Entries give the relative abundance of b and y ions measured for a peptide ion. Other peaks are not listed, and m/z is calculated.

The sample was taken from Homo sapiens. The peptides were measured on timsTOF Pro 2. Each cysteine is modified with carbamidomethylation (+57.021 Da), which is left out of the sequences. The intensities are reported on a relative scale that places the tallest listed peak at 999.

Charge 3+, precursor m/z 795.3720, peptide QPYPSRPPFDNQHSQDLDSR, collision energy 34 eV
262.151 717 y2
389.182 403 b3
479.223 790 y8++
490.262 445 y4
600.274 302 y10++
714.339 414 b12++
733.348 999 y6
957.438 627 y8
998.467 739 y17++
1061.983 159 b18++
1299.612 112 b11

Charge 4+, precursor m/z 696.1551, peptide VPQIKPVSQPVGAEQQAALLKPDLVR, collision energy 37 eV
325.187 582 b3
387.271 449 y3
438.271 514 b4
477.311 595 y8++
489.293 602 b9++
502.298 498 y4
512.829 999 y9++
537.819 671 b10++
566.366 579 b5
599.351 829 y5
663.419 437 b6
676.406 465 y12++
727.446 708 y6
740.928 554 y13++
762.487 142 b7
804.957 97 y15++
840.530 514 y7
849.519 226 b8
854.491 752 y16++
903.018 708 y17++
953.614 166 y8
977.578 368 b9
1024.651 453 y9
1095.688 485 y10
1173.699 307 b11
1351.806 433 y12

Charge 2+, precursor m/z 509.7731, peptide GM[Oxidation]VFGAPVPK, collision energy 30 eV
244.166 999 y2
304.133 57 b3
511.324 806 y5
568.345 853 y6
579.260 490 b6
715.414 933 y7
814.482 429 y8